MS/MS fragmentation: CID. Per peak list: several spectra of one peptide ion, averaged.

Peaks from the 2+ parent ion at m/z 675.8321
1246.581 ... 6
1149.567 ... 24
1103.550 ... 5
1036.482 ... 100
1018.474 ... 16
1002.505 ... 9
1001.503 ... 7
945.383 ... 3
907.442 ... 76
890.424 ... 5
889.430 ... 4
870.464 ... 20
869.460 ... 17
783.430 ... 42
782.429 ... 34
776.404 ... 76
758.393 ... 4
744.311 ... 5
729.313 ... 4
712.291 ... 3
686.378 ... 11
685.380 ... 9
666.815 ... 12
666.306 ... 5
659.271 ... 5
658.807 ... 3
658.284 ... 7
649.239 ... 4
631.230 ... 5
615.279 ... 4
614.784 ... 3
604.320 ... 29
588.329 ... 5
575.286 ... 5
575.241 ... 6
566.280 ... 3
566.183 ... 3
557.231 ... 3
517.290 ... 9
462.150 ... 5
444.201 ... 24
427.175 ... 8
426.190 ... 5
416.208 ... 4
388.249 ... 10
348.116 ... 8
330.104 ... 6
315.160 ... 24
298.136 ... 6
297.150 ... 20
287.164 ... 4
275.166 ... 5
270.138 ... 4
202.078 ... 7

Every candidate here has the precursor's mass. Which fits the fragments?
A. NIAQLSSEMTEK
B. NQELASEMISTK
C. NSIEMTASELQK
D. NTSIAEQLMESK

NSIEMTASELQK, listed as C.

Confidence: almost certain, 99%
Assigned peaks: 202.078 -> b2 | 275.166 -> y2 | 287.164 -> a3 | 297.150 -> b3-H2O | 298.136 -> b3-NH3 | 315.160 -> b3 | 388.249 -> y3 | 416.208 -> a4 | 426.190 -> b4-H2O | 427.175 -> b4-NH3 | 444.201 -> b4 | 517.290 -> y4 | 557.231 -> b5-H2O | 566.280 -> y10-H2O^2 | 575.241 -> b5 | 575.286 -> y10^2 | 604.320 -> y5 | 666.815 -> precursor-H2O^2 | 729.313 -> b7-H2O | 758.393 -> y7-H2O | 776.404 -> y7 | 889.430 -> y8-H2O | 907.442 -> y8 | 945.383 -> b9-H2O | 1018.474 -> y9-H2O | 1036.482 -> y9 | 1149.567 -> y10